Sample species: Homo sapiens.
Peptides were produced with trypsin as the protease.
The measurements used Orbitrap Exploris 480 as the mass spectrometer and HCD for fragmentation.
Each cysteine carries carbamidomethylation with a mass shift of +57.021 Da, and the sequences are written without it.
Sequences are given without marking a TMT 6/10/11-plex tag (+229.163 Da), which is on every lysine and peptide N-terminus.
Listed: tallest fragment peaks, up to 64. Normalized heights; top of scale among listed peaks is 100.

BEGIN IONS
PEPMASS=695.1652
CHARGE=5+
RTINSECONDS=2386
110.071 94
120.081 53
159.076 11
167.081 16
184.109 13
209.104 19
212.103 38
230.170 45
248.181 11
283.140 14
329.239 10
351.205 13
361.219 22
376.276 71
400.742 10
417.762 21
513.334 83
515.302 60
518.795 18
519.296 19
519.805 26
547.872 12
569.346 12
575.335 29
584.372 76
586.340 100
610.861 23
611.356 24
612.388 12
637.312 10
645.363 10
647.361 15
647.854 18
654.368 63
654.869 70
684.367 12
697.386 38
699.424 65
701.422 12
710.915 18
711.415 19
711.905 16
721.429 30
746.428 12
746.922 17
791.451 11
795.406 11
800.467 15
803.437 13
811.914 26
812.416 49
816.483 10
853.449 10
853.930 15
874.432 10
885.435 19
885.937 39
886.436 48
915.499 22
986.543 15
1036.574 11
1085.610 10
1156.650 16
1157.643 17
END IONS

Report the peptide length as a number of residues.
Residue count: 29.

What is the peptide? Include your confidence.
VADALTN(deam)AVAHVDDM(ox)PNALSALSDLHAHK
Assignment confidence: 0.95

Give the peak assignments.
110.071  H immonium
159.076  int SA
184.109  int PN-28
209.104  int AH
212.103  int PN
230.170  whole tag
283.140  int PNA
329.239  b1
361.219  y4^2+
376.276  y1
417.762  y5^2+
513.334  y2
515.302  b3
518.795  y7^2+
519.296  y7^2+ isotope
575.335  y8^2+
584.372  y3
586.340  b4
645.363  y10-18^2+
647.361  b11^2+
654.368  y10^2+
654.869  y10^2+ isotope
699.424  b5
710.915  y11^2+
711.415  y11^2+ isotope
721.429  y4
746.428  y12^2+
800.467  b6
811.914  b14^2+
812.416  b14^2+ isotope
885.435  b15^2+
885.937  b15^2+ isotope
886.436  b15^2+ 2nd isotope
915.499  b7
986.543  b8
1036.574  y7
1085.610  b9
1156.650  b10

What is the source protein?
Hemoglobin subunit alpha (HBA1, P69905), residues 63 to 91.